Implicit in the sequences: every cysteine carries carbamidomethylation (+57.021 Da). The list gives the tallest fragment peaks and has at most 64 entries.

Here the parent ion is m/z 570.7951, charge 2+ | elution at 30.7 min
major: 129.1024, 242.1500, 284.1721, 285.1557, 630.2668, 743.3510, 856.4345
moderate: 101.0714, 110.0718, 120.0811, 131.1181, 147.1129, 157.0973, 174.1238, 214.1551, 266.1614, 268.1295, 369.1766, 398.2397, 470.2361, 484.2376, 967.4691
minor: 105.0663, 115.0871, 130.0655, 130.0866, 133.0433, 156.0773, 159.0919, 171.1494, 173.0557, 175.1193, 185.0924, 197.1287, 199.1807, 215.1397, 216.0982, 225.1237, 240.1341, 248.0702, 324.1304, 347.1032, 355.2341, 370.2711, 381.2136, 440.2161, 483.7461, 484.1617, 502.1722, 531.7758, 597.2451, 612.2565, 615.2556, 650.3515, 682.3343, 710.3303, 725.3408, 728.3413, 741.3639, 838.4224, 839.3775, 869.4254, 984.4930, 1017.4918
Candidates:
- [Carbamyl]-LQLLCGEHK, probability 0.85
PTMs: carbamylation on the N-terminus
Monoisotopic mass: 1139.5757 Da
Mass error: -0.1 ppm
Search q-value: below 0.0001
Precursor neutral mass: 1139.576 Da
Interpreted peaks:
  101.0714 imm. Q
  110.0718 imm. H
  129.1024 a1
  130.0866 y1-NH3
  133.0433 imm. C(cam)
  147.1129 y1
  157.0973 b1
  214.1551 int QL-CO
  242.1500 int QL
  266.1614 y2-H2O
  268.1295 b2-NH3
  284.1721 y2
  285.1557 b2
  324.1304 int GEH
  347.1032 int CGE
  355.2341 int QLL
  381.2136 b3-NH3
  398.2397 b3
  470.2361 y4
  483.7461 y8-H2O 2+
  484.1617 int CGEH
  484.2376 y8-NH3 2+
  612.2565 y5-H2O
  630.2668 y5
  725.3408 y6-H2O
  743.3510 y6
  838.4224 y7-H2O
  856.4345 y7
  967.4691 y8-NH3
  984.4930 y8

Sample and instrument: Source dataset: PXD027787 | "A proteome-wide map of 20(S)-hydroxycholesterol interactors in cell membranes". Sample organism: Mus musculus. Digestion of the proteins employed trypsin. Fragmentation type: HCD.